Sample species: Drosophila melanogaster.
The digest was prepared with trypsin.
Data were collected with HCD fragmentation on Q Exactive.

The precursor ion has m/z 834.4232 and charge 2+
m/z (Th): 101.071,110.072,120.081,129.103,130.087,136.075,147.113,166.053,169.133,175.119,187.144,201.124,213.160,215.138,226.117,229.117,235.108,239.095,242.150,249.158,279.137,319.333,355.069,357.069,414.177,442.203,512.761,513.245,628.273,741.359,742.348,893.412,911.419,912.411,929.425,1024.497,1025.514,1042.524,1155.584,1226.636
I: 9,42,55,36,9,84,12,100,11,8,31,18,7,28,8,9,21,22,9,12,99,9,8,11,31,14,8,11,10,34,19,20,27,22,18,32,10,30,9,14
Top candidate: FEHVDISTIIAYLM(ox)
Reliability: high
Other contenders: none found
Modified residues: oxidation on M14; Precursor mass error: +2.5 ppm; Explained intensity: 72%; Cleavages seen: 10 of 13; Organism: Drosophila melanogaster; Observed mass: 1666.832 Da; Termini: one end was not made by the enzyme; Order not fixed by the main ion series: F1-H3, S7-T8
Ion assignments: 166.053 (y1), 279.137 (y2), 442.203 (y3), 414.177 (b3), 513.245 (b4), 628.273 (b5), 741.359 (b6), 929.425 (b8), 1042.524 (b9), 1155.584 (b10), 1226.636 (b11), 215.138 (y2-CH4SO), 911.419 (b8-H2O), 1024.497 (b9-H2O), 512.761 (b9-H2O(2+)), 201.124 (IS internal), 229.117 (DI internal), 235.108 (AY internal), 110.072 (H immonium), 120.081 (F immonium), 136.075 (Y immonium)